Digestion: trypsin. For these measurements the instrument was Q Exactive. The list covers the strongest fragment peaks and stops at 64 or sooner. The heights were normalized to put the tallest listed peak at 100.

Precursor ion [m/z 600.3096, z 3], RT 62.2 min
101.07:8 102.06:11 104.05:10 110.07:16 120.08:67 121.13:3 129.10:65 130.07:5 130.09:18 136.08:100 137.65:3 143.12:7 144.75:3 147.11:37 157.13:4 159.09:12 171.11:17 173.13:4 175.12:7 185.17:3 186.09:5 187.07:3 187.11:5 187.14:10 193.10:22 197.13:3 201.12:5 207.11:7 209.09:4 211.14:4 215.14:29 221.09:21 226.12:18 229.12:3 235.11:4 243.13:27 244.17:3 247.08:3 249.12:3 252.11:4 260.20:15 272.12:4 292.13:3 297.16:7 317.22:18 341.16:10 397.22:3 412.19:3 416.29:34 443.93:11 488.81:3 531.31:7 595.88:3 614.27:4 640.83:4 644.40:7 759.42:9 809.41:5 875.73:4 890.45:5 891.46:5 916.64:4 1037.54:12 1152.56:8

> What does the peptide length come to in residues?
Residue count: 16.

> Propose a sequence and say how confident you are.
IGYANKDFMDLDVGLK - 0.99

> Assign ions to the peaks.
- 104.05: imm M
- 120.08: imm F
- 129.10: y1-H2O
- 130.09: y1-NH3
- 136.08: imm Y
- 143.12: a2
- 147.11: y1
- 171.11: b2
- 186.09: int. AN
- 193.10: int. GY-CO
- 201.12: int. DL-CO
- 207.11: int. YA-CO
- 221.09: int. GY
- 229.12: int. DL
- 235.11: int. YA
- 247.08: int. MD
- 260.20: y2
- 272.12: int. DVG
- 292.13: int. GYA
- 317.22: y3
- 416.29: y4
- 531.31: y5
- 640.83: y11²⁺
- 644.40: y6
- 759.42: y7
- 1037.54: y9
- 1152.56: y10

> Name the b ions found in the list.
b2.

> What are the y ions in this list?
y1, y2, y3, y4, y5, y6, y7, y9, y10 and y11.

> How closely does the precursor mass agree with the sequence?
That is an error of +5.5 ppm, since the calculated m/z is 600.3063.